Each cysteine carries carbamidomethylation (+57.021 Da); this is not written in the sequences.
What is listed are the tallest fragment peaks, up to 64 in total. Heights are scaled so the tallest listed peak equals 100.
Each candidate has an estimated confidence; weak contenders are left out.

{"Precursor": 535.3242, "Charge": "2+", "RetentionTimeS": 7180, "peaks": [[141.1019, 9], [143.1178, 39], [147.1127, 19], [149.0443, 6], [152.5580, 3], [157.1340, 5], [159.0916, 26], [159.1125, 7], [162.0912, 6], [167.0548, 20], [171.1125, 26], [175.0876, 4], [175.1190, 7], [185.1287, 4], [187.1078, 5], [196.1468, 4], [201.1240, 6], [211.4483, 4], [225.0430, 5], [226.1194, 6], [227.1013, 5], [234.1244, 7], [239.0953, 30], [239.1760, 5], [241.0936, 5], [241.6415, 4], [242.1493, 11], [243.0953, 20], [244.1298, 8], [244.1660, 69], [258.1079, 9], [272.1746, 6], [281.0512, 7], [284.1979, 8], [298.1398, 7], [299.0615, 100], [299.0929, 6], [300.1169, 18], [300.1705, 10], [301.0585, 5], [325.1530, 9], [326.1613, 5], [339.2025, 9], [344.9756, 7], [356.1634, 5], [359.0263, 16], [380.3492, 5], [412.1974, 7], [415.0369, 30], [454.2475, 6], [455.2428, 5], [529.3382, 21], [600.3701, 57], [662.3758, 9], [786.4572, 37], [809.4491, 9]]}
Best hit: GLLWAATLPK
Match probability: 0.75
Lower-ranked matches: GIIWAATLPK (confidence 0.25)
The I/L forms fit the peaks equally well.
Neutral mass: 1068.634 Da
Fragment assignments (first sequence):
- y1, 147.11
- y2, 244.17
- y5, 529.34
- y6, 600.37
- y7, 786.46
- b2, 171.11
- b3, 284.20
- a2, 143.12
- int(AAT-18), 226.12
- int(AAT), 244.13
- immonium W, 159.09

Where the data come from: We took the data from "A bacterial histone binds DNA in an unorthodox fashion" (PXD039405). Conditions of this sample: organism: Bdellovibrio bacteriovorus; material: cells; extract: whole cell extract; method: Q Exactive, HCD, 120 min gradient. Enzymatic digestion was performed using trypsin. The experiment used HCD for fragmentation.